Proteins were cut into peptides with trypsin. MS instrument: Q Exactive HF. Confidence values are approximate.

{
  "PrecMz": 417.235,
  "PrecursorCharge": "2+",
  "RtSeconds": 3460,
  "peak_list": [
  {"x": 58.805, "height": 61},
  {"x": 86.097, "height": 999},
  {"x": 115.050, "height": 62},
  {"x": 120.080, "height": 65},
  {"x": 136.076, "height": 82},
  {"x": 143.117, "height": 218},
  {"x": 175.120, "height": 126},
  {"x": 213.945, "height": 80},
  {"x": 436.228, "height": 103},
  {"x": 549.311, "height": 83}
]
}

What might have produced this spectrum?
GGGLLFNR
Confidence: high
Lower-ranked matches: n/a

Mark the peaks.
- Imm-L/I, 86.097
- b2, 115.050
- Imm-F, 120.080
- y1, 175.120
- y3, 436.228
- y4, 549.311

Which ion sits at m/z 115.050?
m/z: 115.050 | Ion: b2 | Description: the first 2 residues (GG), charge 1+